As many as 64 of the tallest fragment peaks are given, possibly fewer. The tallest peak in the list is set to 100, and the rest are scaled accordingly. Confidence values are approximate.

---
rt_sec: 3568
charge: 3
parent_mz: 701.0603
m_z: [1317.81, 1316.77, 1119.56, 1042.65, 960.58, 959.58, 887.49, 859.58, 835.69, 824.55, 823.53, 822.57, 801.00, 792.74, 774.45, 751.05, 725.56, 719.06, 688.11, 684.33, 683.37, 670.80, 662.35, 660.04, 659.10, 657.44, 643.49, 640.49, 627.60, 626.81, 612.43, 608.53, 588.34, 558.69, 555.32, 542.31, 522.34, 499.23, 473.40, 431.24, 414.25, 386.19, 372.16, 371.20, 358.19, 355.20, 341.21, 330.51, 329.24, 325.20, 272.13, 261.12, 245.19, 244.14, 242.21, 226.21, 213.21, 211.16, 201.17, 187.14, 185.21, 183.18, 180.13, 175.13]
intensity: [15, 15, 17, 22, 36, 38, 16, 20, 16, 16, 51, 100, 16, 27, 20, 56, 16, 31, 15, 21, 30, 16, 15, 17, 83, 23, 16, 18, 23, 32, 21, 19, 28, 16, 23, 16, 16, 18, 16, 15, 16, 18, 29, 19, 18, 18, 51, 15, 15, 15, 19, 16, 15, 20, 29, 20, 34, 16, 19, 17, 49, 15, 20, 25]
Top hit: VIQLM[Oxidation]PSPIM[Oxidation]HPLILNPR
Match probability: 0.99
Competing matches: none close
PTMs: oxidation on M5 and oxidation on M10
Monoisotopic mass: 2100.1588 Da
Precursor mass error: +0.1 ppm
Matched intensity: 40%
Cleavages seen: 12 of 17
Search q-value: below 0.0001
Protein: Transcription factor ETV6 (Etv6, P97360)
Position in protein: 259-276
Organism: Mus musculus
Precursor neutral mass: 2100.159 Da
Annotated peaks: y7 (822.57) | y11++ (659.10) | y13++ (751.05) | b3 (341.21) | y7 isotope (823.53) | a2 (185.21) | y8 (959.58) | b2 (213.21) | y1 (175.13) | y5 (612.43) | y2 (272.13) | y3 (386.19) | y4 (499.23) | b11++ (640.49) | y6 (725.56) | y11 (1316.77) | y11 isotope (1317.81)

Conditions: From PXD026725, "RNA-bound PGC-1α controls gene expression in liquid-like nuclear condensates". The biological material was derived from Mus musculus. The peptides come from proteins digested with trypsin. MS2 resolution: low (0.5 m/z tolerance).